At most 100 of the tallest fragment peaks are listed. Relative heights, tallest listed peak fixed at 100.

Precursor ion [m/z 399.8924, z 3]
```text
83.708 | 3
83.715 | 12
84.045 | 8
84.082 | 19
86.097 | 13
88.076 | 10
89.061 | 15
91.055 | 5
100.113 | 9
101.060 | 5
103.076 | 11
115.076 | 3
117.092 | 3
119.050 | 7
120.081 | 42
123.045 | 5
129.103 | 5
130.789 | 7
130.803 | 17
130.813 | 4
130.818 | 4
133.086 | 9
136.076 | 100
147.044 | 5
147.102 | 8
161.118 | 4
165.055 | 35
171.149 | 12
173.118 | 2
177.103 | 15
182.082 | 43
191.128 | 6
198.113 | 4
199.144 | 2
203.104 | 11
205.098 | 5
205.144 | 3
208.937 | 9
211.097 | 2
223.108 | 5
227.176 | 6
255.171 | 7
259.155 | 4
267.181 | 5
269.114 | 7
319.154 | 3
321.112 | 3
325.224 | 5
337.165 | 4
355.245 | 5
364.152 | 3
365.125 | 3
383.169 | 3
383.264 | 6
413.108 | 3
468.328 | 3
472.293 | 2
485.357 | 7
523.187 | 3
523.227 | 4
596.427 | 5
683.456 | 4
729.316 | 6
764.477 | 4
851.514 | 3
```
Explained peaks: 182.08 -> y1 +Y, 269.11 -> y2 +S, 199.14 -> b2 +VV, 355.25 -> b3 +R, 468.33 -> b4 +L, 596.43 -> b5 +K, 171.15 -> a2, 364.15 -> int. FES, 84.05 -> imm E-H2O, 84.08 -> imm K-NH3, 86.10 -> imm L/I, 120.08 -> imm F, 136.08 -> imm Y
Plausible peptides: {"VVRLKGFESY": "99%"}
Modified residues: none | Formula: C56H88N14O15 | Theoretical neutral mass: 1196.6554 Da | Matched intensity: 44% | Bonds covered: 6 of 9 | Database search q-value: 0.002 | Organism: Homo sapiens | Neutral mass: 1196.655 Da | Order taken from the database: G6-E8

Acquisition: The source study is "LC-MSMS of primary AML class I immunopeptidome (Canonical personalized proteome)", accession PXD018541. The sample originates from Homo sapiens. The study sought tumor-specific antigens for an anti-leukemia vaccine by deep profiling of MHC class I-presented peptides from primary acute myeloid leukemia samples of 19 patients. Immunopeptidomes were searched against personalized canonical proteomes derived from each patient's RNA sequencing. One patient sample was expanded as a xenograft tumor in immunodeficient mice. Experimental condition: material: leukemic blasts; clinical group: acute myeloid leukemia; extract: MHC class I peptides. There was no protease digestion in this experiment. Instrument = Q Exactive HF.